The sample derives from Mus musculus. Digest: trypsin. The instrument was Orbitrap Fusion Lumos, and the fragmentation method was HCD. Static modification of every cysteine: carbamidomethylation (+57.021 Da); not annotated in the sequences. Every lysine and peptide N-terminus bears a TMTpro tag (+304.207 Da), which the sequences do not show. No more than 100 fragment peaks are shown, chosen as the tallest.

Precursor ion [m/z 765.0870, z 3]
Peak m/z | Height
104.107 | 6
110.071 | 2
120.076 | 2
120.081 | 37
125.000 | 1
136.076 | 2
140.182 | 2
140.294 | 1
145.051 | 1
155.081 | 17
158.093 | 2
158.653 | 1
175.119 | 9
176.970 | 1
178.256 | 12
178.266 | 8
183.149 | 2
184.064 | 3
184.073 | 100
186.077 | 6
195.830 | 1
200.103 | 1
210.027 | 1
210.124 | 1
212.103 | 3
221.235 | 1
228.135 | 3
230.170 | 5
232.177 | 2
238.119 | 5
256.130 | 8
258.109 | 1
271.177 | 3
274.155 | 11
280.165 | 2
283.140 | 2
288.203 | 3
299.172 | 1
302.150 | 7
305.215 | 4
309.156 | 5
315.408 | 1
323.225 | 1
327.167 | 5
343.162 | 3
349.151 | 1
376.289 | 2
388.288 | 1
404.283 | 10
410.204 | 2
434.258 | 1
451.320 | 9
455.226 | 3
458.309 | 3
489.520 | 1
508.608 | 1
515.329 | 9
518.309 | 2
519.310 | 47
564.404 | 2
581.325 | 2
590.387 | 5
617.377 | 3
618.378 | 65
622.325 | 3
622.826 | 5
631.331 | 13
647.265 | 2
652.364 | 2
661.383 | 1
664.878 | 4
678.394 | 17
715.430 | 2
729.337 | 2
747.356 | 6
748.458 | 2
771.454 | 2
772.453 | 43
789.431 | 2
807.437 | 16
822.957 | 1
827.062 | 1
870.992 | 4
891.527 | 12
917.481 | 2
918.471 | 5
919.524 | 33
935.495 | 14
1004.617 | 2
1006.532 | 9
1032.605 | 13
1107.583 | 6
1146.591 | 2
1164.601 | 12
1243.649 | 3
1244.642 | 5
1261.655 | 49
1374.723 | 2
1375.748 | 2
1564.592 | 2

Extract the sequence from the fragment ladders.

Taking the precursor at m/z 765.0870 with its charge of 3+, we get a neutral mass of 2292.239 Da.

y-ion series, C-terminus onward, starting at 19.018 (water plus a proton):
y1 175.119: +156.101 = R
y2 288.203: +113.084 = L/I
y4 458.309: +170.106 = possibly A + V, or G + L/I (order not shown)
y5 515.329: +57.020 = G
y6 678.394: +163.065 = Y
y7 807.437: +129.043 = E
y8 935.495: +128.058 = Q
y9 1006.532: +71.037 = A
y10 1107.583: +101.051 = T
y11 1164.601: +57.018 = G
y12 1261.655: +97.054 = P
Taking the last y ion from MH+ leaves 1031.59 = a gap, not read here

With a proton (1.007) as the starting point, the b ladder from the N-terminus reads:
b1 404.283: +403.276 = V with the terminal +304.21
b2 519.310: +115.027 = D
b3 618.378: +99.068 = V
b4 715.430: +97.052 = P
b5 772.453: +57.023 = G
b6 919.524: +147.071 = F
b7 1032.605: +113.081 = L/I

From these steps alone: VDVPGFLPGTAQEYG<gap 170.106>LR. Read L as L or I.

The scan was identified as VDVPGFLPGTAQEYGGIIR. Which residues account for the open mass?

170.106: GI, 170.106 by calculation
The peptide's calculated mass is 2292.244 Da.

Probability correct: 99%
Assigned peaks: {"175.12": "y1", "288.20": "y2", "458.31": "y4", "515.33": "y5", "678.39": "y6", "807.44": "y7", "935.50": "y8", "1006.53": "y9", "1107.58": "y10", "1164.60": "y11", "1261.66": "y12", "631.33": "y12²⁺", "404.28": "b1", "519.31": "b2", "618.38": "b3", "715.43": "b4", "772.45": "b5", "919.52": "b6", "1032.61": "b7", "158.09": "y1-NH3", "271.18": "y2-NH3", "789.43": "y7-H2O", "917.48": "y8-H2O", "918.47": "y8-NH3", "1146.59": "y11-H2O", "1243.65": "y12-H2O", "622.33": "y12-H2O²⁺", "376.29": "a1", "590.39": "a3", "891.53": "a6", "1004.62": "a7", "155.08": "PG internal", "200.10": "AQ internal", "228.14": "GGI internal", "238.12": "PGT-H2O internal", "256.13": "PGT internal", "258.11": "QE internal", "302.15": "PGF internal", "327.17": "PGTA internal", "455.23": "PGTAQ internal", "120.08": "imm F", "136.08": "imm Y", "305.22": "tag ion"}